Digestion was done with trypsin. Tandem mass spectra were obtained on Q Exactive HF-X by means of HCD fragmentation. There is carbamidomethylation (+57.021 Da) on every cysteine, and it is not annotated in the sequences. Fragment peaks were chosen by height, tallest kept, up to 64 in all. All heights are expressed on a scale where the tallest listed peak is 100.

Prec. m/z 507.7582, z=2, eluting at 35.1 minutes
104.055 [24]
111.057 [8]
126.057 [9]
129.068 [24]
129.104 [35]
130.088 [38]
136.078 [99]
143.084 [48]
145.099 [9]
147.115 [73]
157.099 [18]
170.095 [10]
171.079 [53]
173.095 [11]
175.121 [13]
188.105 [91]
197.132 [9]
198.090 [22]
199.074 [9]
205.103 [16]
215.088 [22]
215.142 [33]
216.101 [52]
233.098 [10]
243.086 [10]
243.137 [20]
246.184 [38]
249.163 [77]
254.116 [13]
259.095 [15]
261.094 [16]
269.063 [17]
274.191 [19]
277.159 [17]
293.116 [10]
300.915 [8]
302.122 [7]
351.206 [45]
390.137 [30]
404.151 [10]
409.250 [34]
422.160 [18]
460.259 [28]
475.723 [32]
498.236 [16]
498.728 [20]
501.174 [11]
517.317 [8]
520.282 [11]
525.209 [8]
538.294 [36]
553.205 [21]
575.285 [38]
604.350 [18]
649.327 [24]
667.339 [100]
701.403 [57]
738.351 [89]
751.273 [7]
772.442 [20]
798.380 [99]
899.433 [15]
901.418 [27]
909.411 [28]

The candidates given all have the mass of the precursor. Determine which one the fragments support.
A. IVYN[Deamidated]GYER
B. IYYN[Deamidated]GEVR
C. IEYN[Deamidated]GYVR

Selected: B, IYYN[Deamidated]GEVR. The b and y ion matches total 2 for A, 7 for B and 4 for C.

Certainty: 99%
Ion assignments: immonium Y at 136.078; y6 at 738.351; a2 at 249.163; y5 at 575.285; y4 at 460.259; y7 at 901.418; y2 at 274.191; b2 at 277.159; y1 at 175.121